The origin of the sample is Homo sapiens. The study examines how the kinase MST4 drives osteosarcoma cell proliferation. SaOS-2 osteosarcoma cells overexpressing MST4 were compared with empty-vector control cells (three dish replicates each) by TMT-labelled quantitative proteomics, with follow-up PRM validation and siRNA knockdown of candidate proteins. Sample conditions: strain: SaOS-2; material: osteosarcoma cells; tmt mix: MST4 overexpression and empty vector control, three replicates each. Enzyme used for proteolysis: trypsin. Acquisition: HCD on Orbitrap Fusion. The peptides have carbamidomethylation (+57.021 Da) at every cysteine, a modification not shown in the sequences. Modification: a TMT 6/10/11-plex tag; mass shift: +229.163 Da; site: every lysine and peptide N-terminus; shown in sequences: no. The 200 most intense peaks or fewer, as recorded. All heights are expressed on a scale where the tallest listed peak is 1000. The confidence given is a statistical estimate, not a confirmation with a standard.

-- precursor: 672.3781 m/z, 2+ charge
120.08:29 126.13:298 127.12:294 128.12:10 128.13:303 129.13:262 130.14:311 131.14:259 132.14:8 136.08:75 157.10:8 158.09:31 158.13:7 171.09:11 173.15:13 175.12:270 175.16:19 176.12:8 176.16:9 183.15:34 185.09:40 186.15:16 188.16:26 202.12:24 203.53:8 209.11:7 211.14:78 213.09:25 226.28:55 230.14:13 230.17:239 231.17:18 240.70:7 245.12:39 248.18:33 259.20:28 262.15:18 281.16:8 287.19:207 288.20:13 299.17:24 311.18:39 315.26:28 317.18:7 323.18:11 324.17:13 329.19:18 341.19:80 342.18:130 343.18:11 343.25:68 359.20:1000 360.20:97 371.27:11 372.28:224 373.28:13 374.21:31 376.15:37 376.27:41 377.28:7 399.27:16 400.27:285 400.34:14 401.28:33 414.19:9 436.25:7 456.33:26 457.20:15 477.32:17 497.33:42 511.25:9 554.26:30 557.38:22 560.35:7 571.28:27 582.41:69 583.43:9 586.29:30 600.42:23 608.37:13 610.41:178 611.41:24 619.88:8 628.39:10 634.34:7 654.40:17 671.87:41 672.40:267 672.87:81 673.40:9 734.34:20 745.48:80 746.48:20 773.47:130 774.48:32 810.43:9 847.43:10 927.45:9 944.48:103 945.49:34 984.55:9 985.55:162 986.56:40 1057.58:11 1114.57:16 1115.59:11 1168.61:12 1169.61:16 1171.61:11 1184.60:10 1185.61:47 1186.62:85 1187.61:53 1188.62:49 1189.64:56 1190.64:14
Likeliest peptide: GLPLYPDPSR
Probability correct: 99%
Mods: only the fixed ones; Error: -2.3 ppm; Share of listed intensity explained: 79%; Organism: Homo sapiens; Order not shown by the fragments: P6-D7
Annotated peaks:
175.12  y1
262.15  y2
359.20  y3
571.28  y5
734.34  y6
847.43  y7
944.48  y8
287.19  b1
400.27  b2
497.33  b3
610.41  b4
773.47  b5
985.55  b7
158.09  y1-NH3
245.12  y2-NH3
341.19  y3-H2O
342.18  y3-NH3
457.20  y4-NH3
554.26  y5-NH3
927.45  y8-NH3
259.20  a1
372.28  a2
582.41  a4
745.48  a5
157.10  internal PS-CO
183.15  internal LP-CO
185.09  internal PS
211.14  internal LP
213.09  internal PD
374.21  internal PLY
376.15  internal YPD
586.29  internal PLYPD
136.08  imm(Y)
230.17  cleaved tag
126.13  reporter ion
127.12  reporter ion
128.12  reporter ion
128.13  reporter ion
129.13  reporter ion
130.14  reporter ion
131.14  reporter ion
132.14  reporter ion iso1
176.12  y1 iso1
231.17  cleaved tag iso1
288.20  b1 iso1
343.18  y3-NH3 iso1
360.20  y3 iso1
373.28  a2 iso1
401.28  b2 iso1
611.41  b4 iso1
746.48  a5 iso1
774.48  b5 iso1
945.49  y8 iso1
986.56  b7 iso1